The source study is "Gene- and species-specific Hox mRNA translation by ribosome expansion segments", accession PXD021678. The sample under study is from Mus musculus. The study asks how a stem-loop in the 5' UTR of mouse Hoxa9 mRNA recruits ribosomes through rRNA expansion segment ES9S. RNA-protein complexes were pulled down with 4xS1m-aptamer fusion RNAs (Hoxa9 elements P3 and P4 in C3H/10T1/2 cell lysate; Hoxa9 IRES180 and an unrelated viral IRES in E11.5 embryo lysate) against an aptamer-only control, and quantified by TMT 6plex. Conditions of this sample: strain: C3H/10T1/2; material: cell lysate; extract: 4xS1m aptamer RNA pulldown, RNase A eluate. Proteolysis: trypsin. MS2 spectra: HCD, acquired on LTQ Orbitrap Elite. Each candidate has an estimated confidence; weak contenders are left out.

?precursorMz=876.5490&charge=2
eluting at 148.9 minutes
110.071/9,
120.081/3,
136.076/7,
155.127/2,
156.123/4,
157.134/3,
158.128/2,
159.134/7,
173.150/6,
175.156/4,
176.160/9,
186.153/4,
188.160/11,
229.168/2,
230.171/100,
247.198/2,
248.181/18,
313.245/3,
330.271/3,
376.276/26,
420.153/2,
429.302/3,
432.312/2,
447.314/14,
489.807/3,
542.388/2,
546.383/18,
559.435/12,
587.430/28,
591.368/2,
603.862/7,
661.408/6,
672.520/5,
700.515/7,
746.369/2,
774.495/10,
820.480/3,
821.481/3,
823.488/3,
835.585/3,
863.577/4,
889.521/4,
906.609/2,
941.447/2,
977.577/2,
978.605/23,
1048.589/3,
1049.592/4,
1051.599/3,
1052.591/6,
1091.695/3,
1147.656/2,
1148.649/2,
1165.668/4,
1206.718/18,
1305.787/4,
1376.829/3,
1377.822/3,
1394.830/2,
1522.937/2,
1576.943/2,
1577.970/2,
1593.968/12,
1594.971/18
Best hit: (tmt)-K(tmt)LYDIDVAK(tmt) [confident, 99%]
PTMs: a TMT 6/10/11-plex tag on the N-terminus, a TMT 6/10/11-plex tag on K1 and a TMT 6/10/11-plex tag on K9
Calculated mass: 1751.0802 Da
Mass error: +1.9 ppm
Share of listed intensity explained: 66%
Backbone bonds with an ion: 8 of 8
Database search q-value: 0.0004
Protein: Large ribosomal subunit protein uL23 (Rpl23a, P62751)
Residues: 115-123
Order taken from the database: none
Marked peaks: 376.28 [y1+] | 447.31 [y2+] | 546.38 [y3+] | 661.41 [y4+] | 774.50 [y5+] | 889.52 [y6+] | 1052.59 [y7+] | 1165.67 [y8+] | 587.43 [b1+] | 700.52 [b2+] | 863.58 [b3+] | 978.61 [b4+] | 489.81 [b4++] | 1091.70 [b5+] | 1206.72 [b6+] | 603.86 [b6++] | 1305.79 [b7+] | 1376.83 [b8+] | 429.30 [y2-H2O+] | 1147.66 [y8-H2O+] | 1148.65 [y8-NH3+] | 559.44 [a1+] | 672.52 [a2+] | 835.59 [a3+] | 136.08 [imm(Y)] | 230.17 [intact tag] | 1377.82 [b8+ iso1]